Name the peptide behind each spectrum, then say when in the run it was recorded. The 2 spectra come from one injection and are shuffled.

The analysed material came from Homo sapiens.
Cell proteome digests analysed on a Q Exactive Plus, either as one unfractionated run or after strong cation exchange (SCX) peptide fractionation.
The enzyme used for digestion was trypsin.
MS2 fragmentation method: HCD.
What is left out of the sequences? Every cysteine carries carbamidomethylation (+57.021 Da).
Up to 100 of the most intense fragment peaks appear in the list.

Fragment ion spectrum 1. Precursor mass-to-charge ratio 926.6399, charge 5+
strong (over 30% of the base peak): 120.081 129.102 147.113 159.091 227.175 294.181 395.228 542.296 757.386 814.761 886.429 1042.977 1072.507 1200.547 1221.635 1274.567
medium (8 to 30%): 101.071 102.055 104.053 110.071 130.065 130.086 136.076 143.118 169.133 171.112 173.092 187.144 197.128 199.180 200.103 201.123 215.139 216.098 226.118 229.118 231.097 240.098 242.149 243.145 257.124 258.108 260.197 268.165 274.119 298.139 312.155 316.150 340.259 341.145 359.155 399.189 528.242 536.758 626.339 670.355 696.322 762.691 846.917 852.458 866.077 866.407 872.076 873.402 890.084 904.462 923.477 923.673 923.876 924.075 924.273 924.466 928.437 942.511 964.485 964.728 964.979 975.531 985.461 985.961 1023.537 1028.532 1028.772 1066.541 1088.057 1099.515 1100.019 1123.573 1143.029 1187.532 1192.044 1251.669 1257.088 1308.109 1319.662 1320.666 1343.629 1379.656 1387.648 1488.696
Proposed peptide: GLATFCLDKEALKDEYDDLSDLTAAQQETLSDWESQFTFK (99%)
Matched peaks: 129.102 is y1-H2O+; 159.091 is W immonium; 120.081 is F immonium; 1042.977 is b18++; 757.386 is y6+; 1200.547 is b21++; 886.429 is y7+; 1274.567 is y10+; 294.181 is y2+; 147.113 is y1+; 542.296 is y4+; 395.228 is y3+; 1072.507 is y8+; 1100.019 is b19++ isotope; 143.118 is a2+; 197.128 is internal LT-H2O; 101.071 is Q immonium; 1187.532 is y9+; 201.123 is internal LS; 102.055 is E immonium; 171.112 is b2+; 242.149 is b3+; 229.118 is internal LD; 130.086 is y1-NH3+; 136.076 is Y immonium; 1099.515 is b19++; 872.076 is b23+++; 200.103 is internal AQ; 258.108 is internal QE; 257.124 is internal QQ; 670.355 is y5+; 985.961 is b17++ isotope; 215.139 is internal LT; 240.098 is internal QE-H2O; 528.242 is y8-NH3++; 1143.029 is b20++; 341.145 is internal QET-H2O; 359.155 is internal QET; 173.092 is internal AT; 1320.666 is b12+ isotope; 536.758 is y8++; 1387.648 is y11+; 1488.696 is y12+; 1319.662 is b12+; 274.119 is internal CL; 985.461 is b17++; 187.144 is internal LT-CO; 1257.088 is b22++; 316.150 is internal DLS; 298.139 is internal DLS-H2O; 231.097 is internal ET; 216.098 is internal SQ; 873.402 is y14++
Recorded at 181.8 min

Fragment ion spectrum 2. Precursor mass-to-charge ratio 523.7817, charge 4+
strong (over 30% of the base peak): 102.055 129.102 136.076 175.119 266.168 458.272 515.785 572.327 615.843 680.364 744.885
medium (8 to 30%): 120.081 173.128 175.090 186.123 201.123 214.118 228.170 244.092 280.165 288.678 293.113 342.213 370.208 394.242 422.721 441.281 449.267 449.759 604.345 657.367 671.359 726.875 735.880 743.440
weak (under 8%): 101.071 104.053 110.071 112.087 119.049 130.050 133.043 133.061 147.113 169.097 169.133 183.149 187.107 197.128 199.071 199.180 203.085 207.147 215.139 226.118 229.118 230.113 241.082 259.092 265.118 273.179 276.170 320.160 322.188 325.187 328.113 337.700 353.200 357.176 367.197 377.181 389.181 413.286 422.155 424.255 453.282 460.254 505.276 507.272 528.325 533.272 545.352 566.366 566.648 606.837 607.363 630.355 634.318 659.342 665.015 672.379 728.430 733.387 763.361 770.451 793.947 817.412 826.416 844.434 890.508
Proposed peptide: VKNVYEESLDQLETLRR (99%)
Matched peaks: 515.785 is y8++; 136.076 is Y immonium; 615.843 is y10++; 458.272 is y7++; 680.364 is y11++; 572.327 is y9++; 102.055 is E immonium; 175.119 is y1+; 744.885 is y12++; 173.128 is internal SL-CO; 671.359 is y11-H2O++; 449.759 is y7-NH3++; 186.123 is internal NV-CO; 735.880 is y12-H2O++; 394.242 is y6++; 441.281 is b4+; 342.213 is b3+; 214.118 is internal NV; 228.170 is b2+; 244.092 is internal DQ; 293.113 is internal YE; 201.123 is internal SL; 449.267 is y7-H2O++; 657.367 is y5-NH3+; 604.345 is b5+; 826.416 is y13++; 197.128 is internal TL-H2O; 265.118 is internal YE-CO; 273.179 is y4++; 733.387 is b6+; 241.082 is internal EE-H2O; 505.276 is internal KNVY; 377.181 is internal NVY; 101.071 is Q immonium; 528.325 is y4-NH3+; 337.700 is y5++; 112.087 is R-NH3 immonium; 507.272 is y8-NH3++; 770.451 is y6-NH3+; 259.092 is internal EE; 545.352 is y4+; 413.286 is a4+; 325.187 is b3-NH3+; 606.837 is y10-H2O++; 424.255 is b4-NH3+; 357.176 is internal LDQ; 422.155 is internal YEE; 817.412 is y13-H2O++; 229.118 is internal LD; 367.197 is b6++; 215.139 is internal TL; 665.015 is y16+++
Recorded at 89.0 min